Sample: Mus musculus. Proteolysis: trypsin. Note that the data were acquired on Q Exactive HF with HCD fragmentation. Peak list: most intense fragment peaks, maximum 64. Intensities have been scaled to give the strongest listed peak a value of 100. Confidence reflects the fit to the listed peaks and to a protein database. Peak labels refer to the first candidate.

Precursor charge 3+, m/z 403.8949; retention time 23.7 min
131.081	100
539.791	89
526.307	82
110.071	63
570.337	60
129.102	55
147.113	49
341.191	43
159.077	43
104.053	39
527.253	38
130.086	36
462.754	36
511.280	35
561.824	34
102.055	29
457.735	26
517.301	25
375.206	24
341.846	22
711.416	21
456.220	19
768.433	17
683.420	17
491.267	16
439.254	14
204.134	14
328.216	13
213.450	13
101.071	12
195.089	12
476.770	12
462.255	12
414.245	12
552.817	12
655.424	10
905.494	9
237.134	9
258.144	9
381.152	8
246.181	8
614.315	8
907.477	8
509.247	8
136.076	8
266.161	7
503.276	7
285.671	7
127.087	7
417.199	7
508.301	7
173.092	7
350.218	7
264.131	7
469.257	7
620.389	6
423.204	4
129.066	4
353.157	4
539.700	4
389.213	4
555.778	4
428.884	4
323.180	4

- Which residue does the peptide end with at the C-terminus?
  K (lysine).

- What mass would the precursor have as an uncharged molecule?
  First m/z − 1.00728, then × 3: 1208.663 Da.

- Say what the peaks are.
  110.071 immonium H
129.102 y1-H2O
130.086 y1-NH3
131.081 a2
147.113 y1
159.077 b2
195.089 GH internal
258.144 b3
264.131 y5++
266.161 y2-H2O
285.671 b6++
323.180 y3-H2O
341.191 y3
381.152 ADGH internal
414.245 b4
456.220 y4
476.770 y9++
509.247 y5-H2O
517.301 y10-H2O++
526.307 y10++
527.253 y5
552.817 y11-H2O++
561.824 y11++
570.337 b6
655.424 a7
683.420 b7

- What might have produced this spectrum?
  SAVRVGIADGHK (secure)

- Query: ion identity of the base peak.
  m/z 131.081 represents a2, namely the first 2 residues (SA), charge 1+, minus CO.

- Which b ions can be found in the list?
  b2, b3, b4, b6 and b7.